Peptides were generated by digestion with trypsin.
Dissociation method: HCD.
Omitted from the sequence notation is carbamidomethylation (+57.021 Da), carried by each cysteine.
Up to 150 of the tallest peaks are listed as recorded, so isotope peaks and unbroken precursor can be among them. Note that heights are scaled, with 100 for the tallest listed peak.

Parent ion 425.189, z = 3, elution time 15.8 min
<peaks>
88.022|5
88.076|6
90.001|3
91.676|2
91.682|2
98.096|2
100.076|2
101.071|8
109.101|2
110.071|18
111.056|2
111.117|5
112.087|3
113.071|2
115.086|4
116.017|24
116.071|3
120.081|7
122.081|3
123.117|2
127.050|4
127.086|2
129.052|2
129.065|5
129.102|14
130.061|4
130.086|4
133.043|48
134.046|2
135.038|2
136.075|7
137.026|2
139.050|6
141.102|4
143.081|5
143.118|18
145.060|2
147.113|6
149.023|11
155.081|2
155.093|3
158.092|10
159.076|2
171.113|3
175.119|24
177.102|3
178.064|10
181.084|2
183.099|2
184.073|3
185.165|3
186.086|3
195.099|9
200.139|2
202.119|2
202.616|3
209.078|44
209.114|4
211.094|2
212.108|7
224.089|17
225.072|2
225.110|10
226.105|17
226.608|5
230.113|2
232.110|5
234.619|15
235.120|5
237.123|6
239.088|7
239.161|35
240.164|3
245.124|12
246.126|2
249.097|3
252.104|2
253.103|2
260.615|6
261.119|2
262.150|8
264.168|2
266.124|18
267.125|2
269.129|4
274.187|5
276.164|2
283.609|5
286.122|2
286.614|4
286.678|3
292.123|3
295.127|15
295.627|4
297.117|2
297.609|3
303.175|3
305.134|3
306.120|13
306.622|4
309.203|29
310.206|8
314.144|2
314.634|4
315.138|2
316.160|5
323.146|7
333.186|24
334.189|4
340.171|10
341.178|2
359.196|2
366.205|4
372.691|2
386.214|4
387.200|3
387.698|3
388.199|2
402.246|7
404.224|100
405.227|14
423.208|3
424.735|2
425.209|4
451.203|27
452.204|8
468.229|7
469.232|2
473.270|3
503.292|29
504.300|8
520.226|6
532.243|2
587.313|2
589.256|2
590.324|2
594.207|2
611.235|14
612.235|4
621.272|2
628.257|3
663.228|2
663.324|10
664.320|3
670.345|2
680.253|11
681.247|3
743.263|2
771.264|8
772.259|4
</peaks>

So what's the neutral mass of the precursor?
Computed: 1272.545 Da. Method: (m/z − 1.00728) × 3.

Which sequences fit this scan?
HQGQCCVAASR
Match confidence: very high, 99%

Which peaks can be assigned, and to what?
101.07 (imm. Q), 110.07 (imm. H), 112.09 (imm. R-NH3), 133.04 (imm. C(cam)), 134.05 (imm. C(cam) 13C), 158.09 (y1-NH3), 175.12 (y1), 202.62 (y4++), 226.11 (b4++), 226.61 (b4++ 13C), 230.11 (int(AAS)), 245.12 (y2-NH3), 246.13 (y2-NH3 13C), 249.10 (b2-NH3), 262.15 (y2), 266.12 (b2), 267.13 (b2 13C), 297.12 (b5-H2O++), 297.61 (b5-NH3++), 305.13 (b3-H2O), 306.12 (b5++), 306.62 (b5++ 13C), 314.14 (int(QGQ)), 316.16 (y3-NH3), 323.15 (b3), 333.19 (y3), 334.19 (y3 13C), 386.21 (y4-H2O), 387.20 (y4-NH3), 404.22 (y4), 405.23 (y4 13C), 423.21 (a4), 451.20 (b4), 452.20 (b4 13C), 503.29 (y5), 504.30 (y5 13C), 594.21 (b5-NH3), 611.24 (b5), 612.24 (b5 13C), 663.32 (y6), 771.26 (b6)

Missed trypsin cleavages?
Zero.